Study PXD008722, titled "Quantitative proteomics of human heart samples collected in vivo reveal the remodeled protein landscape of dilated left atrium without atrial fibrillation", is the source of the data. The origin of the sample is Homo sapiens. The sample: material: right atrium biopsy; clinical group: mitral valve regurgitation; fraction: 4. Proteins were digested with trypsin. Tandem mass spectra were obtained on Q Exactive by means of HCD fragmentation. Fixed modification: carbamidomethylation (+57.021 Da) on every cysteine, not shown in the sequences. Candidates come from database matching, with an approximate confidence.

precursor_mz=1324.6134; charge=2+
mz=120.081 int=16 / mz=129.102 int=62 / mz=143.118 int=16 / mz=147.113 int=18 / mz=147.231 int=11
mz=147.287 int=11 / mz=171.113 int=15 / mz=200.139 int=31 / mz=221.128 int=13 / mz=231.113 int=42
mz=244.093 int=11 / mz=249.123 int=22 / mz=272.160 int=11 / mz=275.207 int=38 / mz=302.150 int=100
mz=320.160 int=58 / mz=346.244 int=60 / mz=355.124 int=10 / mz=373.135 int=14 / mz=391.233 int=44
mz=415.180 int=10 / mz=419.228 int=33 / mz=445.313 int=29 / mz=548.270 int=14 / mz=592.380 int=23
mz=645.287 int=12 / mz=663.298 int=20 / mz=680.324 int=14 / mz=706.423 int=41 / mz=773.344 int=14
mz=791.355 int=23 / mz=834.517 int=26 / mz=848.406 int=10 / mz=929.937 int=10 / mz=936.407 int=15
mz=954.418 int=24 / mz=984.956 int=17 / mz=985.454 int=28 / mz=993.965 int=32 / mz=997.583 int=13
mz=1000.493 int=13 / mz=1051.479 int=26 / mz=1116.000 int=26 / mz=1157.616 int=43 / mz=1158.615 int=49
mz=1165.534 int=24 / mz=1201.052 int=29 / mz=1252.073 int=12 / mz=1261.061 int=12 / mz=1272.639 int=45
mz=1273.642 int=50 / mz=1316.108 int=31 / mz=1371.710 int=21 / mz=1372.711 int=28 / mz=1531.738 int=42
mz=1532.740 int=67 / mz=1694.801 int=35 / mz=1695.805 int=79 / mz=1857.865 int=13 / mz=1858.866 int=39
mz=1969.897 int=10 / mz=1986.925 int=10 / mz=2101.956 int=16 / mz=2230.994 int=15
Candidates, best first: {"FTAVEDQYYCVDCYKNFVAKK": "99%"}
Modifications: only the fixed ones | Mass error: +1.3 ppm | Explained intensity: 77% | Cleavages seen: 19 of 20 | Taxon: Homo sapiens | Neutral mass: 2647.212 Da | Residues whose order the peaks leave open: F1-T2
Fragment matches: 120.081 -> F immonium, 129.102 -> y1-H2O, 143.118 -> AV-CO internal, 147.113 -> y1, 171.113 -> AV internal, 200.139 -> AK internal, 221.128 -> a2, 231.113 -> b2-H2O, 244.093 -> DQ internal, 249.123 -> b2, 272.160 -> TAV internal, 275.207 -> y2, 302.150 -> b3-H2O, 320.160 -> b3, 346.244 -> y3, 355.124 -> EDQ-H2O internal, 373.135 -> EDQ internal, 391.233 -> a4, 415.180 -> AVED internal, 419.228 -> b4, 445.313 -> y4, 548.270 -> b5, 592.380 -> y5, 645.287 -> b6-H2O, 663.298 -> b6, 706.423 -> y6, 773.344 -> b7-H2O, 791.355 -> b7, 834.517 -> y7, 936.407 -> b8-H2O, 954.418 -> b8, 984.956 -> y15-NH3^2+, 985.454 -> y15-NH3^2+ 13C, 997.583 -> y8, 1157.616 -> y9, 1158.615 -> y9 13C, 1272.639 -> y10, 1273.642 -> y10 13C, 1316.108 -> precursor-NH3^2+, 1371.710 -> y11, 1372.711 -> y11 13C, 1531.738 -> y12, 1532.740 -> y12 13C, 1694.801 -> y13, 1857.865 -> y14